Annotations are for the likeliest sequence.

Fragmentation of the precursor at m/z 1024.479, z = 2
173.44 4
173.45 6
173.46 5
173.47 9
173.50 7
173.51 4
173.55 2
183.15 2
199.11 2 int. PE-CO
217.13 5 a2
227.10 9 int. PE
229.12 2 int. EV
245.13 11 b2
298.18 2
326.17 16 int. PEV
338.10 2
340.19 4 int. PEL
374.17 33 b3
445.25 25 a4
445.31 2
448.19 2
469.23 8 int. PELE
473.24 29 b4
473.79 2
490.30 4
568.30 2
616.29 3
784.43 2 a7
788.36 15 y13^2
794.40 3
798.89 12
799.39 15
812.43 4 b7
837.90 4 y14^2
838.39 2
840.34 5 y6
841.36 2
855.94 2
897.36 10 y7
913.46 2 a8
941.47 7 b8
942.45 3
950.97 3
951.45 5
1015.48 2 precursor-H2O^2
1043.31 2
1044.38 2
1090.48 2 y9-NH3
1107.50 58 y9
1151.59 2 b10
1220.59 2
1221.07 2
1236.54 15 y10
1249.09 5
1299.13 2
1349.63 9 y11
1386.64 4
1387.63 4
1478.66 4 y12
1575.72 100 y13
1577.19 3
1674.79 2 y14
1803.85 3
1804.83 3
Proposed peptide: FPEVPELEPLGPM[+31.9898]C[+58.0055]PFR (prob. 85%)
Monoisotopic mass: 2046.9431 Da | Matched intensity: 74% | Cleavages seen: 9 of 16 | Measured neutral mass: 2046.943 Da

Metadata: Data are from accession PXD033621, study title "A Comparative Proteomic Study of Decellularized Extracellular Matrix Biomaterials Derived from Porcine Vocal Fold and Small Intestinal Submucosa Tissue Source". Taxonomy: Sus scrofa. The study compares the proteomes of decellularized extracellular matrix (dECM) biomaterials from two porcine tissue sources. Native vocal fold tissue, vocal fold dECM, and a commercial small intestinal submucosa dECM were each analysed in six runs. Conditions of this sample: material: small intestinal submucosa; treatment: decellularized (commercial). enzyme=trypsin. Data acquired on Orbitrap Fusion.